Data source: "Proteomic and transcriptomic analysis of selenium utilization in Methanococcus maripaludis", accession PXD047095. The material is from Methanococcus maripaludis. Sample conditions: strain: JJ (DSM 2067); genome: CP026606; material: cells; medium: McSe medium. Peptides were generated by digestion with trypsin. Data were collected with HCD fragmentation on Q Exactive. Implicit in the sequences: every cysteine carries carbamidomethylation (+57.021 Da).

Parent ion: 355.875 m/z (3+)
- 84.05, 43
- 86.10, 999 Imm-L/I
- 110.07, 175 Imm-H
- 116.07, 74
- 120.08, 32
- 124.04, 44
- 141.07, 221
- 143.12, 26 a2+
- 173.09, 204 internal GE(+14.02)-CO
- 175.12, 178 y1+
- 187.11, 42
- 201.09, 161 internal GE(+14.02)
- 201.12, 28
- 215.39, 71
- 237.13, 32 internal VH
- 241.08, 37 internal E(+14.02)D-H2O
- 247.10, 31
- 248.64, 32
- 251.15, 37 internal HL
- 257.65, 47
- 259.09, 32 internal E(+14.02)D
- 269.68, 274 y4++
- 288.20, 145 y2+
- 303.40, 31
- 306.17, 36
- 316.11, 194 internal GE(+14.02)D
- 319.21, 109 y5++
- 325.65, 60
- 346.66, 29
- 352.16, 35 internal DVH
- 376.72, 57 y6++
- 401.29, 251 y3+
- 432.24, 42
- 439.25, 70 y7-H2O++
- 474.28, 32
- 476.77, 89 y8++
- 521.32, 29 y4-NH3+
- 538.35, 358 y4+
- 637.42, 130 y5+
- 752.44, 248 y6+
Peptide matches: {"LGE(+14.02)DVHLLR": "fairly high, 90%"}
Formula: C47H80N14O14 | Share of listed intensity explained: 81% | Bond coverage: 7 of 8 | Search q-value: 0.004 | Order not shown by the fragments: G2-E3